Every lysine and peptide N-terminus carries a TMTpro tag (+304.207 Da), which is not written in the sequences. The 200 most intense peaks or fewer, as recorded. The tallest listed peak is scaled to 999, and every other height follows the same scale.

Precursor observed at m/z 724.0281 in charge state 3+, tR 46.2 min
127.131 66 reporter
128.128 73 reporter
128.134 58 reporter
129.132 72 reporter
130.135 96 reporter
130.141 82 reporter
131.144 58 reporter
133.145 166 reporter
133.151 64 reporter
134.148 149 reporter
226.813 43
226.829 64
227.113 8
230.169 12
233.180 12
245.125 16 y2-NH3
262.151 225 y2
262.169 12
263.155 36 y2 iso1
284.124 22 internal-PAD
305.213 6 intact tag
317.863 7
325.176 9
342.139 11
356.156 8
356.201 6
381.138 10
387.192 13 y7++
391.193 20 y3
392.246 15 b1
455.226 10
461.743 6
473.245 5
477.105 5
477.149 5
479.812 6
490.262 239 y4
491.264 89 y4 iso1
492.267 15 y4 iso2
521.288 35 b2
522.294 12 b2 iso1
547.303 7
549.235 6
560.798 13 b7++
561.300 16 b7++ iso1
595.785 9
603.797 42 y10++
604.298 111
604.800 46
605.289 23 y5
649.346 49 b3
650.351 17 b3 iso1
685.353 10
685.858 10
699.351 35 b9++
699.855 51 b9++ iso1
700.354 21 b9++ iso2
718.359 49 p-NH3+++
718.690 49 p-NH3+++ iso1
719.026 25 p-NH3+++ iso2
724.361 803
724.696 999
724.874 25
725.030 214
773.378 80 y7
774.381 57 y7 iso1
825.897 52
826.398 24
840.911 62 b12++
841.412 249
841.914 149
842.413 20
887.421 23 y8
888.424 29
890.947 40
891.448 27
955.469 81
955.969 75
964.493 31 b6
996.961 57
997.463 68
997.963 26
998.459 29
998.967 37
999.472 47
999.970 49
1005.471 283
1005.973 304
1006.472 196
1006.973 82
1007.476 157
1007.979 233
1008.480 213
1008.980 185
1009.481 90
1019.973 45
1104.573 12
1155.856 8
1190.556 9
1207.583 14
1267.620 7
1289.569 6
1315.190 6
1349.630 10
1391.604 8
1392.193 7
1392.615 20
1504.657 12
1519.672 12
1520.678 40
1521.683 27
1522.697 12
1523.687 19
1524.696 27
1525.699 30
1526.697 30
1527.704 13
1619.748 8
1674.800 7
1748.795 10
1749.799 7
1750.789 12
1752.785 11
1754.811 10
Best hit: SEQLSDRYNPADVESR
Posterior probability: 0.99
Mass error: +0.1 ppm
From protein: Valine--tRNA ligase (valS, Q6MQK8)
Protein positions: 4-19
Organism: Bdellovibrio bacteriovorus
Order not shown by the fragments: L4-D6, P10-A11, S15-R16

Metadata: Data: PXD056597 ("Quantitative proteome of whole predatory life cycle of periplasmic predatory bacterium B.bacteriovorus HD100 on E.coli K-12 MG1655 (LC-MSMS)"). Organism: Bdellovibrio bacteriovorus HD100. Digestion of the proteins employed trypsin. Source instrument: Orbitrap Fusion Lumos.